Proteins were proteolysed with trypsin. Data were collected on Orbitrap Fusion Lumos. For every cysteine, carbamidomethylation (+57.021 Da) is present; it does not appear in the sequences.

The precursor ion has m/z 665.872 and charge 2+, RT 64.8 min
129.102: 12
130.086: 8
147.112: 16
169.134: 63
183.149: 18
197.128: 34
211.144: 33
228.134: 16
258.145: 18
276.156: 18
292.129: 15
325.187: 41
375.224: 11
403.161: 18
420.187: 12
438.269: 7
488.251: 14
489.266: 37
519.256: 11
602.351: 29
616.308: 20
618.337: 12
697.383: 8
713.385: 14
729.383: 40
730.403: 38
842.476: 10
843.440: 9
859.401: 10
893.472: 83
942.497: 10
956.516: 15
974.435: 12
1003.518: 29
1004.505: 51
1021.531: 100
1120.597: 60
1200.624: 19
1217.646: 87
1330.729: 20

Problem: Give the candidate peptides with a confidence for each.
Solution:
1. IPVQYQINVEK (prob. 0.99)

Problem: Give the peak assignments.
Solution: 129.102 = y1-H2O, 130.086 = y1-NH3, 147.112 = y1, 169.134 = int(PV-CO), 183.149 = a2, 197.128 = int(PV), 211.144 = b2, 228.134 = int(VQ), 258.145 = y2-H2O, 276.156 = y2, 292.129 = int(QY), 325.187 = int(PVQ), 375.224 = y3, 420.187 = int(QYQ), 438.269 = b4, 488.251 = int(PVQY), 489.266 = y4, 519.256 = int(VQYQ), 602.351 = y5, 616.308 = int(PVQYQ), 713.385 = y6-NH3, 729.383 = b6, 730.403 = y6, 842.476 = b7, 893.472 = y7, 956.516 = b8, 1003.518 = y8-H2O, 1004.505 = y8-NH3, 1021.531 = y8, 1120.597 = y9, 1200.624 = y10-NH3, 1217.646 = y10, 1330.729 = prec

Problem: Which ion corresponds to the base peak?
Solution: m/z 1021.531 corresponds to y8, i.e. the last 8 residues (QYQINVEK), charge 1+.

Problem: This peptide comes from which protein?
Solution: Uncharacterized protein (g.37811, A0A1B6FG72, Cuerna arida), residues 145 to 155 (other genes whose proteins hold it: 1).